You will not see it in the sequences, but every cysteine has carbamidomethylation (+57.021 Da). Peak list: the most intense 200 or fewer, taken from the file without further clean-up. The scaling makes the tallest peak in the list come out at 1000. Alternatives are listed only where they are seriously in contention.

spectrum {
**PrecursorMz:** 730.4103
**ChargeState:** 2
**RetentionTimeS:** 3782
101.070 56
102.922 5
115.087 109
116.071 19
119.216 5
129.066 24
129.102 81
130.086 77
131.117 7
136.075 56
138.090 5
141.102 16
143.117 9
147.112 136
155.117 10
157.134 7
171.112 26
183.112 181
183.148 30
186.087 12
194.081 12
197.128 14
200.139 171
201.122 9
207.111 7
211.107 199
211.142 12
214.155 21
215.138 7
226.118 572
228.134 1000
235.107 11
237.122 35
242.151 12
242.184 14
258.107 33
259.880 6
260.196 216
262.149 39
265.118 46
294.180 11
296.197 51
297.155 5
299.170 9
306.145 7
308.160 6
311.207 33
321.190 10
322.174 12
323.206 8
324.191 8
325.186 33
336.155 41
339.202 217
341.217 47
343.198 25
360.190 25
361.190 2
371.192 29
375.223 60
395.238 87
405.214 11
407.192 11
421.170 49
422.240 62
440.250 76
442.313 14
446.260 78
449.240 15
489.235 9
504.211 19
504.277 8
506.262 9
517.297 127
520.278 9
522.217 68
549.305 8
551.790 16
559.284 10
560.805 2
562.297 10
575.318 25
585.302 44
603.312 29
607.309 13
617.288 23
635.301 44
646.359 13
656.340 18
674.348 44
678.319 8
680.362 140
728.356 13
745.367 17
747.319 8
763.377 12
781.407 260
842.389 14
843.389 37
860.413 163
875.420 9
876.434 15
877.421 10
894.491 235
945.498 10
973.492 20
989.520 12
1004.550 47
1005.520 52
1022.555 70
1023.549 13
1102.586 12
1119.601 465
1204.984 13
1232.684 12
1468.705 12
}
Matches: {"LNLPQITYAADIK": "99%"}
Formula: C67H110N16O20
Cleavages seen: 11 of 12
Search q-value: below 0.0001
Protein: Electron transfer flavoprotein alpha/beta-subunit N-terminal domain-containing protein (HMPREF9195_00089, A0AA87NU80)
Position in protein: 138-150
Observed mass: 1458.806 Da
Order taken from the database: L1-N2
Marked peaks: {"147.112": "y1", "260.196": "y2", "375.223": "y3", "446.260": "y4", "517.297": "y5", "680.362": "y6", "781.407": "y7", "894.491": "y8", "1022.555": "y9", "1119.601": "y10", "1232.684": "y11", "228.134": "b2", "341.217": "b3", "129.102": "y1-H2O", "130.086": "y1-NH3", "242.184": "y2-H2O", "1005.520": "y9-NH3", "551.790": "y10-NH3++", "211.107": "b2-NH3", "323.206": "b3-H2O", "324.191": "b3-NH3", "549.305": "b5-NH3", "200.139": "a2", "183.148": "int. LP-CO", "197.128": "int. IT-H2O", "207.111": "int. YA-CO", "211.142": "int. LP", "214.155": "int. QI-CO", "215.138": "int. IT", "226.118": "int. PQ", "235.107": "int. YA", "237.122": "int. TY-CO", "242.151": "int. QI", "258.107": "int. AAD", "265.118": "int. TY", "306.145": "int. YAA", "325.186": "int. NLP", "336.155": "int. TYA", "339.202": "int. LPQ", "343.198": "int. QIT", "371.192": "int. AADI", "407.192": "int. TYAA", "421.170": "int. YAAD", "440.250": "int. PQIT", "449.240": "int. ITYA", "506.262": "int. QITY", "603.312": "int. PQITY", "674.348": "int. PQITYA", "101.070": "immonium Q", "136.075": "immonium Y"}

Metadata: The sample: material: cell pellet. Digestion protease: trypsin. Instrument used: Q Exactive.